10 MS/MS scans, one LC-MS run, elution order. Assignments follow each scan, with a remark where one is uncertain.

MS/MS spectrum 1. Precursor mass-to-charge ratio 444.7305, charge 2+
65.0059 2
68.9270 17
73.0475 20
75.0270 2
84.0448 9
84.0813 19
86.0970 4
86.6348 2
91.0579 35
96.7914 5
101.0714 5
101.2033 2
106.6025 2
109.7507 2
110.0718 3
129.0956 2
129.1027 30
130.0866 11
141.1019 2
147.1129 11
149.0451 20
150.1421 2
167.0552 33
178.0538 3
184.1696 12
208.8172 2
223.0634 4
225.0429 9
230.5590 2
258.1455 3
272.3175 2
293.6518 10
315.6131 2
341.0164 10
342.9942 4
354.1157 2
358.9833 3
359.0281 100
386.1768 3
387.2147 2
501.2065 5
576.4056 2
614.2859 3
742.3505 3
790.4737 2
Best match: DNRDLQK (90%)
Annotated peaks: y1 (147.1129), y6²⁺ (387.2147), b3 (386.1768), b4 (501.2065), b5 (614.2859), b6 (742.3505), y1-H2O (129.1027), y1-NH3 (130.0866), y2-NH3 (258.1455), immonium Q-NH3 (84.0448), immonium K-NH3 (84.0813), immonium L/I (86.0970), immonium Q (101.0714)

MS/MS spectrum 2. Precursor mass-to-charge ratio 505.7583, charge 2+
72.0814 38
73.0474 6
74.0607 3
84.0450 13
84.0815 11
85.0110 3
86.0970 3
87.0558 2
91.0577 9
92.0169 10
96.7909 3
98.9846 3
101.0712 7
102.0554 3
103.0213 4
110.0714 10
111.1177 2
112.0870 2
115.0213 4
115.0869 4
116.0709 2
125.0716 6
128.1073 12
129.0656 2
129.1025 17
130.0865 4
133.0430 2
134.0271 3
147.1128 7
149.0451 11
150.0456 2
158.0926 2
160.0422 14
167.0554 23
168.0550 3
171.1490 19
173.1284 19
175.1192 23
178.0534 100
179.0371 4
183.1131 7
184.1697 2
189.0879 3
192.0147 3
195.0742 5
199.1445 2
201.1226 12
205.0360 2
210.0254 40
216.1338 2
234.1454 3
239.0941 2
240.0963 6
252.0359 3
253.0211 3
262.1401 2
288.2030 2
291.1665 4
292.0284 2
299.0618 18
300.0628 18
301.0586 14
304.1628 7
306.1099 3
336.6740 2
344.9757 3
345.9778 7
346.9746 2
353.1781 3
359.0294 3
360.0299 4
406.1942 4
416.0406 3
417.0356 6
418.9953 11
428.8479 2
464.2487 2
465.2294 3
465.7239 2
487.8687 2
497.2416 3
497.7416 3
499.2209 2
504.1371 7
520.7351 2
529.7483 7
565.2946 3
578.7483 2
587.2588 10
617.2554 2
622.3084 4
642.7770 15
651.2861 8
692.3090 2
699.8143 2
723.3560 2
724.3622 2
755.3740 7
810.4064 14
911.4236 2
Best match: VTSTGTSTTR (99%)
Annotated peaks: y1 (175.1192), y4 (464.2487), y5 (565.2946), y6 (622.3084), y7 (723.3560), y8 (810.4064), b2 (201.1226), y1-NH3 (158.0926), y7-H2O²⁺ (353.1781), b2-H2O (183.1131), a2 (173.1284), p-NH3²⁺ (497.2416), immonium V (72.0814), immonium T (74.0607), immonium R-NH3 (112.0870), p-NH3²⁺ iso1 (497.7416)

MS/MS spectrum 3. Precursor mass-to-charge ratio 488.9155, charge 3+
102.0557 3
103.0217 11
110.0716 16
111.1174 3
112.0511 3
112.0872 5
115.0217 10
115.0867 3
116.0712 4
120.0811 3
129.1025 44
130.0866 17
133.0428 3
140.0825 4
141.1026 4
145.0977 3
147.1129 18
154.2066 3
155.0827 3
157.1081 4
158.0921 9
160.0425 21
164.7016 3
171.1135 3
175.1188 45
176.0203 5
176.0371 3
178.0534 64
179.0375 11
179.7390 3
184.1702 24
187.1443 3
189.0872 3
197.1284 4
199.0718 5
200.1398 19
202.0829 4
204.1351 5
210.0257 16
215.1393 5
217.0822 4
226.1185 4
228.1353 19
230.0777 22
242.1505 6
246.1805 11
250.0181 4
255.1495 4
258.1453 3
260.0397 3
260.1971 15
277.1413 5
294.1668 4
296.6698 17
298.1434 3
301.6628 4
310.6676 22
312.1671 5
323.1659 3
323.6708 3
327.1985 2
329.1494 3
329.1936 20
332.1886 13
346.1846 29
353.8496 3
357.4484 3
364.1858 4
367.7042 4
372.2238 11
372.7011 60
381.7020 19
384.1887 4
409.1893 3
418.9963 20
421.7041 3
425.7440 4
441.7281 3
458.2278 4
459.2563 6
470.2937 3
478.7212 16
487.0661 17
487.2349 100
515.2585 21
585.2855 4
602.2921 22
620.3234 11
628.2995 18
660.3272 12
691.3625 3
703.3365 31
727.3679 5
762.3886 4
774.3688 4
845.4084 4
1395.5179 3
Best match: HRPTQAATSGGPER (99%)
Annotated peaks: y1 (175.1188), y4 (458.2278), y5 (515.2585), y6 (602.2921), y7 (703.3365), y8 (774.3688), y9 (845.4084), y10²⁺ (487.2349), b2 (294.1668), b5 (620.3234), b5²⁺ (310.6676), b6 (691.3625), b6²⁺ (346.1846), b7 (762.3886), b7²⁺ (381.7020), y1-H2O (157.1081), y1-NH3 (158.0921), y3-NH3 (384.1887), y10-NH3²⁺ (478.7212), b2-NH3 (277.1413), b5-H2O²⁺ (301.6628), b7-H2O²⁺ (372.7011), int. GP (155.0827), int. TS (189.0872), int. SGG (202.0829), immonium E (102.0557), immonium H (110.0716), immonium R-NH3 (112.0872)

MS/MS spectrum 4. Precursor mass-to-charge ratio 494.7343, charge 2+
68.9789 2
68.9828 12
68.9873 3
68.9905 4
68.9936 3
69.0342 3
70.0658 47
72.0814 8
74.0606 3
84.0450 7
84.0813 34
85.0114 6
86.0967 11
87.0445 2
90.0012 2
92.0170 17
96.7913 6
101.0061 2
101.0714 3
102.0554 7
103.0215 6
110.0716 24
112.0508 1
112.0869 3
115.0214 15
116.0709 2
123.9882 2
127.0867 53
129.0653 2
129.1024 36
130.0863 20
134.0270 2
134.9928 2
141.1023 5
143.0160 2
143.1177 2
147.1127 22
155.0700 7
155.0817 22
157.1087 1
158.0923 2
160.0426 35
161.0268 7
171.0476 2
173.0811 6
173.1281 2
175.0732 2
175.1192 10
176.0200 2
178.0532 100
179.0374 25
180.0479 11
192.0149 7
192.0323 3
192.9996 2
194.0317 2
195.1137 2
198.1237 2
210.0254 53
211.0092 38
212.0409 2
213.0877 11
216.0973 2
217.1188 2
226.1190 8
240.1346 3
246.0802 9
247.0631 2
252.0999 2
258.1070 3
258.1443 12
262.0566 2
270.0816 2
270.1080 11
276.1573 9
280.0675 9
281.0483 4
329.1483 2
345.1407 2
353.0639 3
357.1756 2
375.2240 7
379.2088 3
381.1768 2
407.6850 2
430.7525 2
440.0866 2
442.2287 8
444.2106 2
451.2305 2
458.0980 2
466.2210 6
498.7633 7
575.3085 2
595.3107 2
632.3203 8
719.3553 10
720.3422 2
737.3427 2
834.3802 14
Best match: GPDSGAEVEK (99%)
Annotated peaks: y1 (147.1127), y2 (276.1573), y3 (375.2240), y5 (575.3085), y6 (632.3203), y7 (719.3553), y8 (834.3802), y9²⁺ (466.2210), b2 (155.0817), b3 (270.1080), y1-H2O (129.1024), y1-NH3 (130.0863), y2-H2O (258.1443), b3-H2O (252.0999), a2 (127.0867), int. SGA (216.0973), int. GAE (258.1070), int. SGAE (345.1407), int. GAEV (357.1756), immonium P (70.0658), immonium V (72.0814), immonium E-H2O (84.0450), immonium K-NH3 (84.0813), immonium E (102.0554)

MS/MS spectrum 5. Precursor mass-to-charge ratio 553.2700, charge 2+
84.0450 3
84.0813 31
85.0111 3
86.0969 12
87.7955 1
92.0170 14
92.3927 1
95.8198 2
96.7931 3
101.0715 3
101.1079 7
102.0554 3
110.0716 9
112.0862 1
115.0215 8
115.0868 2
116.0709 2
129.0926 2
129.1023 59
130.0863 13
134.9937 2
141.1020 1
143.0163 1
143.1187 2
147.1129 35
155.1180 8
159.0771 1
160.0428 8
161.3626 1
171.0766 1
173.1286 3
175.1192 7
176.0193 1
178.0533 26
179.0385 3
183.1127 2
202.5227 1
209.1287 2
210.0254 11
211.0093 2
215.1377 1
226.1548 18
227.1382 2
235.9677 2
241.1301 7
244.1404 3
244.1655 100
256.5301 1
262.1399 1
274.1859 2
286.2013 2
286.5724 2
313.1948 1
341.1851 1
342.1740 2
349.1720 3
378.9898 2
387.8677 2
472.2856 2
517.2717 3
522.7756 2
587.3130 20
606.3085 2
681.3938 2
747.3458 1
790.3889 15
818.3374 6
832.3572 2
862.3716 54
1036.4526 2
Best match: TRTLDC[Carbamidomethyl]DPK (99%)
Annotated peaks: y1 (147.1129), y2 (244.1655), b4 (472.2856), b5 (587.3130), b6 (747.3458), b7 (862.3716), y1-H2O (129.1023), y1-NH3 (130.0863), y2-H2O (226.1548), y2-NH3 (227.1382), y3-H2O (341.1851), b2-NH3 (241.1301), b3-NH3 (342.1740), int. TL (215.1377), immonium K-NH3 (84.0813), immonium L/I (86.0969), immonium K (101.1079), immonium R-NH3 (112.0862)

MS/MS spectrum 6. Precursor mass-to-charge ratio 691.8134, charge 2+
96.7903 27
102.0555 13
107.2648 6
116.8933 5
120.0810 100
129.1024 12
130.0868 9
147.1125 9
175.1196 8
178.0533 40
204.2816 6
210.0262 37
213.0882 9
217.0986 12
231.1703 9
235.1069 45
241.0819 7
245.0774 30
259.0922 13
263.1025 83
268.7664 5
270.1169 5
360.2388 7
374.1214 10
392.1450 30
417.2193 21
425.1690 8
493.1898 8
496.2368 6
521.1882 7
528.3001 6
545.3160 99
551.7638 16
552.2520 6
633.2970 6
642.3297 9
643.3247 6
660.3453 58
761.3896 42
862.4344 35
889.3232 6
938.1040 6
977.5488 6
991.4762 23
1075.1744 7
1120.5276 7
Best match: FDEETTNGEGRK (99%)
Annotated peaks: y1 (147.1125), y3 (360.2388), y6 (660.3453), y7 (761.3896), y8 (862.4344), y9 (991.4762), y9²⁺ (496.2368), y10 (1120.5276), b2 (263.1025), b3 (392.1450), b4 (521.1882), y1-H2O (129.1024), y1-NH3 (130.0868), y6-H2O (642.3297), y6-NH3 (643.3247), y10-H2O²⁺ (551.7638), y10-NH3²⁺ (552.2520), a2 (235.1069), a4 (493.1898), int. EE-H2O (241.0819), int. DE (245.0774), int. EE (259.0922), int. DEE (374.1214), immonium E (102.0555), immonium F (120.0810)

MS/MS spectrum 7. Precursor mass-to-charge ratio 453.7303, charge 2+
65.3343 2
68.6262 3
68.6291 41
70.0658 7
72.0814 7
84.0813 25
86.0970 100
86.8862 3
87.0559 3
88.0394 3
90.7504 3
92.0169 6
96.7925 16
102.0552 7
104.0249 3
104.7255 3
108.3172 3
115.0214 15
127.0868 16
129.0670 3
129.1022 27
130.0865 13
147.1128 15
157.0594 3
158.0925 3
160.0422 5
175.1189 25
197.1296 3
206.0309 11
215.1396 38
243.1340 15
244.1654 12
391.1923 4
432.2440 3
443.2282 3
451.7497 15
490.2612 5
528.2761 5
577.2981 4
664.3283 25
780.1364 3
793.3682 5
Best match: LESSVSER (99%)
Annotated peaks: y1 (175.1189), y3 (391.1923), y4 (490.2612), y5 (577.2981), y6 (664.3283), y7 (793.3682), b2 (243.1340), y1-NH3 (158.0925), a2 (215.1396), immonium V (72.0814), immonium L/I (86.0970), immonium E (102.0552)

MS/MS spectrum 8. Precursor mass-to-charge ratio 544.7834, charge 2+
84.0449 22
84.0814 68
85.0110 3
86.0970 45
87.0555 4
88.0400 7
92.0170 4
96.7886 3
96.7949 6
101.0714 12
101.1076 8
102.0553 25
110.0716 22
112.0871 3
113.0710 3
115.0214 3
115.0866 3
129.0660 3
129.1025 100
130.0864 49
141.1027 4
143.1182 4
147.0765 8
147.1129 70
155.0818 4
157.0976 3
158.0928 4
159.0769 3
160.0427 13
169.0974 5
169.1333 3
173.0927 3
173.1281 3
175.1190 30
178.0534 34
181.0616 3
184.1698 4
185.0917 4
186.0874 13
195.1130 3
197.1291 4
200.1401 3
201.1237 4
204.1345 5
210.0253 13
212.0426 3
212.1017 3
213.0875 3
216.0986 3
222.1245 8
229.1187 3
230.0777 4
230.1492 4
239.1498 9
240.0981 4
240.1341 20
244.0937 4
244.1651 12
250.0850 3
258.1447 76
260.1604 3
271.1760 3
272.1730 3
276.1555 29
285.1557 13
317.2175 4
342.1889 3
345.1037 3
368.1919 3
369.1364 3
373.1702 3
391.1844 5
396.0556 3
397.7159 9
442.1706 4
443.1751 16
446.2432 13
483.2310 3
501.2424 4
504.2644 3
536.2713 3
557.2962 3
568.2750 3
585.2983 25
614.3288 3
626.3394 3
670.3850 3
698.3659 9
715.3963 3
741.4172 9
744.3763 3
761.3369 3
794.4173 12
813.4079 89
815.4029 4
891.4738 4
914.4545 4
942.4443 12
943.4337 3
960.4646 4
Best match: VREAELDEK (95%)
Annotated peaks: y1 (147.1129), y2 (276.1555), y3 (391.1844), y4 (504.2644), b5 (585.2983), b7 (813.4079), b8 (942.4443), y1-H2O (129.1025), y1-NH3 (130.0864), y2-H2O (258.1447), y3-H2O (373.1702), b2-NH3 (239.1498), b3-NH3 (368.1919), b5-NH3 (568.2750), a8 (914.4545), p-NH3²⁺ (536.2713), immonium E-H2O (84.0449), immonium K-NH3 (84.0814), immonium L/I (86.0970), immonium D (88.0400), immonium K (101.1076), immonium E (102.0553), immonium R-NH3 (112.0871)

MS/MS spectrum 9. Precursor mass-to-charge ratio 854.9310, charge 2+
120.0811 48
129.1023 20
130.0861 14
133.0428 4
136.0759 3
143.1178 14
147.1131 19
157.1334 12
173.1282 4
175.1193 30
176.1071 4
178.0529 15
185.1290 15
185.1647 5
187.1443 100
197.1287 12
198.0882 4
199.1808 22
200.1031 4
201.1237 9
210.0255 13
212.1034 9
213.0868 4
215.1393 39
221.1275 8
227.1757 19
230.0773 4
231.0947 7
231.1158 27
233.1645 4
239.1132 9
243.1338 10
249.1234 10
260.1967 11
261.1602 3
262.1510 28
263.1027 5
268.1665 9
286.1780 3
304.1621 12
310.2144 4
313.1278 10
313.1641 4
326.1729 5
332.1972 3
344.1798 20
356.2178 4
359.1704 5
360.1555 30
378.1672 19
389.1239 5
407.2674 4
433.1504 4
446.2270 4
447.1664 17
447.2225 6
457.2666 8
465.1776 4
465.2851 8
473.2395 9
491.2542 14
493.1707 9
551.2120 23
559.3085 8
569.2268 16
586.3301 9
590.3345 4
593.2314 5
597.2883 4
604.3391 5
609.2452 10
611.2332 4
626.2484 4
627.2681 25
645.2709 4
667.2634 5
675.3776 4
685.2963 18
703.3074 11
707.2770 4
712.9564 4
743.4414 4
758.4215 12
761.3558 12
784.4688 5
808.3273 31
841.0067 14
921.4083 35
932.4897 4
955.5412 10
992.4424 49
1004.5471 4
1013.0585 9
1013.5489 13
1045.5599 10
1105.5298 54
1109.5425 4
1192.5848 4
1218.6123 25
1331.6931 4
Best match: FTELLLAITNC[Carbamidomethyl]EER (99%)
Annotated peaks: y1 (175.1193), y2 (304.1621), y4 (593.2314), y5 (707.2770), y6 (808.3273), y7 (921.4083), y8 (992.4424), y9 (1105.5298), y10 (1218.6123), y11 (1331.6931), b2 (249.1234), b3 (378.1672), b4 (491.2542), b5 (604.3391), b2-H2O (231.1158), b3-H2O (360.1555), b4-H2O (473.2395), b5-H2O (586.3301), a2 (221.1275), int. AIT-H2O (268.1665), int. AIT (286.1780), int. TEL-H2O (326.1729), int. TEL (344.1798), int. ELL (356.2178), int. TELL (457.2666), immonium F (120.0811), immonium C(cam) (133.0428)

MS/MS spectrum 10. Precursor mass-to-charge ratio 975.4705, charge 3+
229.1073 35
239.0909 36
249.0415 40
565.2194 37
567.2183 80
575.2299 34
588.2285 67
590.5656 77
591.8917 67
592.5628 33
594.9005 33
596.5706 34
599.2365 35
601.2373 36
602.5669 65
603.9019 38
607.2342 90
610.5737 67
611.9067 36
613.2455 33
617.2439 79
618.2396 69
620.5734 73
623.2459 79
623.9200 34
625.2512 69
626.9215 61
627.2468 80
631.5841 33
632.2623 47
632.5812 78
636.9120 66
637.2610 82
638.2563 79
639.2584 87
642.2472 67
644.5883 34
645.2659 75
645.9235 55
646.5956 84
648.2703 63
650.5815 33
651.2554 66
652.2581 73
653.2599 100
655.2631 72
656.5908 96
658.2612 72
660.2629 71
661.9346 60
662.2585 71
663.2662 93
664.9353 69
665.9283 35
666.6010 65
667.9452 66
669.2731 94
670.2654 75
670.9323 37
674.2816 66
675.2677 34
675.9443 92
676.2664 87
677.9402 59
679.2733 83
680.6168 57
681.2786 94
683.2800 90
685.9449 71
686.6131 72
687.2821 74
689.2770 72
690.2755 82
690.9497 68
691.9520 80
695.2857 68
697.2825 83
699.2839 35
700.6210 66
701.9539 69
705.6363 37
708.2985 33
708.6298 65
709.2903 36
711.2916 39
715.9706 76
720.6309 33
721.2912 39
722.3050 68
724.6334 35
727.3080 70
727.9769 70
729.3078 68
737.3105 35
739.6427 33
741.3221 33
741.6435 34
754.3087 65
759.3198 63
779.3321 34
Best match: no peptide assigned

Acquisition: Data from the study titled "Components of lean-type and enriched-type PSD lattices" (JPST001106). Conditions of this sample: organism: Rattus norvegicus. The proteins underwent trypsin digestion. Measured on Q Exactive (HCD).